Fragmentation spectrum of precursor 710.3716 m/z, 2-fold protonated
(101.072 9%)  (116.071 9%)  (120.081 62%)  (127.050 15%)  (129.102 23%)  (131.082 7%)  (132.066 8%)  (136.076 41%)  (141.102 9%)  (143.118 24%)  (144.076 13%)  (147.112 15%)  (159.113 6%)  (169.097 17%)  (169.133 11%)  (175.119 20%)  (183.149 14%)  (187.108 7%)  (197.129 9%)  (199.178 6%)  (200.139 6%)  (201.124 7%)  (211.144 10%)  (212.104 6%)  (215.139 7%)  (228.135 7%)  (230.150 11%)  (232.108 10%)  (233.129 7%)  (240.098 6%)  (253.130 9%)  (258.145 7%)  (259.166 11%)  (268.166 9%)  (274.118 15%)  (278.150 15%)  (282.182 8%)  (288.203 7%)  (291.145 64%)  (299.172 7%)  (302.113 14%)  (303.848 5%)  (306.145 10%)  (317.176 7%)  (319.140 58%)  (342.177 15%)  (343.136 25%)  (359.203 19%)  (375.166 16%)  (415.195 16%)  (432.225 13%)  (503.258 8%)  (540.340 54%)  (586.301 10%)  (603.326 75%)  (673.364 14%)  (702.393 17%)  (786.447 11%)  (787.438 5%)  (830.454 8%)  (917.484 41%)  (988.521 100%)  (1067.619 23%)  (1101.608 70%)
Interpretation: (+57.02)-NFLASQVPFPSR
Assignment confidence: possible
Alternative assignments: -
Measured neutral mass: 1418.729 Da
Annotation: 101.072 Q immonium; 120.081 F immonium; 144.076 a1; 169.133 VP-28 internal; 175.119 y1; 197.129 VP internal; 200.139 QV-28 internal; 228.135 QV internal; 291.145 a2; 302.113 b2-17; 319.140 b2; 342.177 y3-17; 359.203 y3; 415.195 b3-17; 432.225 b3; 503.258 b4; 586.301 y5-17; 603.326 y5; 702.393 y6; 830.454 y7; 917.484 y8; 988.521 y9; 1101.608 y10

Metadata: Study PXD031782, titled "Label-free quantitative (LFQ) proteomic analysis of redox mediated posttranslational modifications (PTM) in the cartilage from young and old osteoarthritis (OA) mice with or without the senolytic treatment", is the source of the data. Taxonomy: Mus musculus. The study asks whether intra-articular senolytic treatment (UBX0101, a p53/MDM2 interaction inhibitor) changes oxidative post-translational modifications (advanced glycation and lipoxidation end products) and protein abundance in knee joint cartilage of young and aged mice with surgically induced osteoarthritis. Young (10 week) and aged (19 month) male mice received anterior cruciate ligament transection and then vehicle or UBX0101 injections, and cartilage proteins were analysed by label-free proteomics. Recorded for this sample: strain: C57BL/6; material: knee joint cartilage; health: osteoarthritis (anterior cruciate ligament transection). Peptides were produced with trypsin as the protease. Acquired on Q Exactive HF.